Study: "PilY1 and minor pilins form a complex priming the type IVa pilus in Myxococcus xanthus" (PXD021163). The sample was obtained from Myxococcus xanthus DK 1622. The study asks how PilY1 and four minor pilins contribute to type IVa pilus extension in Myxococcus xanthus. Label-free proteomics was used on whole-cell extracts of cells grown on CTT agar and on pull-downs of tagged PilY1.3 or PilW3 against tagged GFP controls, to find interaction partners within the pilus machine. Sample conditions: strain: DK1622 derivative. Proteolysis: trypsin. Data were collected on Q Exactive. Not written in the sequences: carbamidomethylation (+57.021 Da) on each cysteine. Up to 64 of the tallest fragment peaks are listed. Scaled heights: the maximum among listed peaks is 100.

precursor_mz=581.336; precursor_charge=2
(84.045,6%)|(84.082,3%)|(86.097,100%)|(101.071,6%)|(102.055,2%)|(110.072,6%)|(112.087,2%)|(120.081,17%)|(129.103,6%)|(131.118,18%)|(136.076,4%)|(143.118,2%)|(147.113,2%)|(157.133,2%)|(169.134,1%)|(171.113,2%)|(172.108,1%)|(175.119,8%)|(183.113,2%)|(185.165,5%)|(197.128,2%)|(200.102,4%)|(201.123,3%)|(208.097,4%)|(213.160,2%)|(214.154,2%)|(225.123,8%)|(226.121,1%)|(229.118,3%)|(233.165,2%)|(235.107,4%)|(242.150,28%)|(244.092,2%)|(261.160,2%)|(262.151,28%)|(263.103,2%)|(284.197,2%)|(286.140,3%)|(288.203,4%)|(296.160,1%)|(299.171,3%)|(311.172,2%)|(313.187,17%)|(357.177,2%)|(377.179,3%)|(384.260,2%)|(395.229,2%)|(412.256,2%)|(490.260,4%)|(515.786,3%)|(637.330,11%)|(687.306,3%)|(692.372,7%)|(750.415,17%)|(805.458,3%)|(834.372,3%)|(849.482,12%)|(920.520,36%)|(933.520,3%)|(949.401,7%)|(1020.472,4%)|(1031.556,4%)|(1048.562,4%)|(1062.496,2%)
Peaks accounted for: imm. Q-NH3 84.045, imm. L/I 86.097, imm. Q 101.071, imm. R-NH3 112.087, imm. F 120.081, int AV-CO 143.118, int AV 171.113, int QA-CO 172.108, y1 175.119, int VL-CO 185.165, int QA 200.102, int LD-CO 201.123, int VL 213.160, a2 214.154, b2-NH3 225.123, int LD 229.118, int LF-CO 233.165, b2 242.150, int LF 261.160, y2 262.151, int AVL 284.197, b3-NH3 296.160, int QAV 299.171, b3 313.187, y3 377.179, a4 384.260, b4-NH3 395.229, b4 412.256, y4 490.260, y9-H2O++ 515.786, y5 637.330, y6 750.415, y7 849.482, y8 920.520, y9-NH3 1031.556
Putative peptide: IQAVLFLDSR
How sure: 0.99
Also possible: none
PTMs: none; Calculated mass: 1160.6554 Da; Matched intensity: 76%; Cleavages seen: 8 of 9; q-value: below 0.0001; Protein: Adenylate cyclase (MXAN_3956, Q1D5D7); Taxon: Myxococcus xanthus